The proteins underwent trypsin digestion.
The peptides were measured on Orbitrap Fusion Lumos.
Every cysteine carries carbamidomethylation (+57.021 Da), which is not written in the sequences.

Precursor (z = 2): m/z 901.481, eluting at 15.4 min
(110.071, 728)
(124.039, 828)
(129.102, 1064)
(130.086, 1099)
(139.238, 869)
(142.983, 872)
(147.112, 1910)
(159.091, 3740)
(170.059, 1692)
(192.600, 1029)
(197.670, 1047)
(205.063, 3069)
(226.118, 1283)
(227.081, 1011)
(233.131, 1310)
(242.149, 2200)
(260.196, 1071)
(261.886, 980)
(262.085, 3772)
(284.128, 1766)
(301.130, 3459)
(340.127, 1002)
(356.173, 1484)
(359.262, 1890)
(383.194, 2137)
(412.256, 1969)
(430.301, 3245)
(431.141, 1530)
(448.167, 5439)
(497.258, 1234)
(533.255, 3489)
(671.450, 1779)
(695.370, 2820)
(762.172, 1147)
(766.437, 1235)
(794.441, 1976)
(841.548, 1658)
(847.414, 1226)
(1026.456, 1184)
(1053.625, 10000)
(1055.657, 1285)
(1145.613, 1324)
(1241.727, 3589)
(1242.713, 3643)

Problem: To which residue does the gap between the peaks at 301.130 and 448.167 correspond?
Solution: Subtraction gives 147.037, which matches the residue mass of methionine (M) with oxidation (147.035).

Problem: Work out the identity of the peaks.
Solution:
1053.625 → y10
448.167 → b4
262.085 → GGM[+15.9949] internal
159.091 → imm W
1241.727 → y12
301.130 → b3
430.301 → y4
205.063 → GM[+15.9949] internal
242.149 → LQ internal
383.194 → PDAV internal
412.256 → AVLQ internal
147.112 → y1
359.262 → y3
671.450 → y6
841.548 → y8
130.086 → y1-NH3
260.196 → y2
129.102 → y1-H2O

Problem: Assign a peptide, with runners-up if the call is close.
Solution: WGGM[+15.9949]ISTPDAVLQAVIK 99%